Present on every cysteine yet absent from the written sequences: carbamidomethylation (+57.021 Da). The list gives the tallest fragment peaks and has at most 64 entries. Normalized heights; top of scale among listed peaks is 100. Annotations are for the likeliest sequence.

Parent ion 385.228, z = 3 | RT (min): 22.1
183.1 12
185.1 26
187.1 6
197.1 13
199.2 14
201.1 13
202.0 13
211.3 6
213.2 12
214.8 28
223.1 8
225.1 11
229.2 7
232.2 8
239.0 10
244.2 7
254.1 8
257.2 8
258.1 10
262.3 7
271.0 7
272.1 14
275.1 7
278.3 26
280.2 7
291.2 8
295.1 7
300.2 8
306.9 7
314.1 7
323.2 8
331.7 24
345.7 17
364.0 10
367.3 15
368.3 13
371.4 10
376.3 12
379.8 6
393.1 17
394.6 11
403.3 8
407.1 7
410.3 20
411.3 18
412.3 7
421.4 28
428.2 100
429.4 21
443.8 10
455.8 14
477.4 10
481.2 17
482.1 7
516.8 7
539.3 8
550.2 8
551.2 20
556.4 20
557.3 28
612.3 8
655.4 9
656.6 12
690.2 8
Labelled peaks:
* 556.4 = y_5
* 655.4 = y_6
* 421.4 = y_8(2+)
* 257.2 = y_2-NH3
* 183.1 = b_2-NH3
* 364.0 = y_7(2+) or b_7(2+)
* 410.3 = b_4-H2O or y_4-H2O
* 428.2 = y_4 or b_4
Sequences that fit:
#1 QAIDAVKPGVR: very high
Molecular formula: C50H88N16O15
Matched intensity: 24%
Cleavages seen: 3 of 10
Specificity: one end was not made by the enzyme
Order not fixed by the main ion series: Q1-I3, D4-A5, K7-R11

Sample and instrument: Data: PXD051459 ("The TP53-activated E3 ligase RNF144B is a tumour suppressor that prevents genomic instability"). Sample origin: Mus musculus. Recorded for this sample: material: oncogene-expressing (E1A, HRas G12V) mouse embryonic fibroblasts; genotype: Rnf144b knockdown (shRNA); medium: DMEM with 10% FBS. Proteins were digested with trypsin. Note that the data were acquired on Orbitrap Eclipse with HCD fragmentation. Fragments were measured at unit resolution, so match them within 0.5 m/z.